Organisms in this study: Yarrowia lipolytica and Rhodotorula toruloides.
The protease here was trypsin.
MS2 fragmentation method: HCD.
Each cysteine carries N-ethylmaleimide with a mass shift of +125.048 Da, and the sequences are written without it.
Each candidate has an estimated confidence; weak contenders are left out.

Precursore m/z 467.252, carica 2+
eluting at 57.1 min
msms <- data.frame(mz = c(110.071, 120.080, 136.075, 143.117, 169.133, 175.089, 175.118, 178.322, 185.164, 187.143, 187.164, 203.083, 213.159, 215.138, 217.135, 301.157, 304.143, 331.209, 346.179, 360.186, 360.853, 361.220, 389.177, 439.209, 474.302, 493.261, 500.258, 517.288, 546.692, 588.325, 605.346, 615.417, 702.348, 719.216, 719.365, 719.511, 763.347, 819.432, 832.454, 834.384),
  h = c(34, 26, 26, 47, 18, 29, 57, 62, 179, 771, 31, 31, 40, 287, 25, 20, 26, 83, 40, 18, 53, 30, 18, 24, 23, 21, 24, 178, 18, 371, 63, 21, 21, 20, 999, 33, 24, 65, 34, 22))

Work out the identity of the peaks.
175.118: y1 +R, 331.209: y3 +GV, 517.288: y4 +W, 588.325: y5 +A, 719.365: y6 +M, 360.186: y6^2+, 832.454: y7 +L, 215.138: b2 +TL, 346.179: b3 +M, 500.258: y4-NH3, 187.143: a2, 175.089: int MA-CO, 203.083: int MA

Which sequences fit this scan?
TLMAWGVR
Confidence: confident, 99%

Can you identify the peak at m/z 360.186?
The annotation at m/z 360.186 is y6^2+, which stands for the last 6 residues (MAWGVR), charge 2+.

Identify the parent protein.
Ubiquitin-like modifier-activating enzyme ATG7 (RHTO0S_13e05578g, A0A061BCM2, Rhodotorula toruloides), residues 363 to 370 (not unique: other genes encoding it, 2).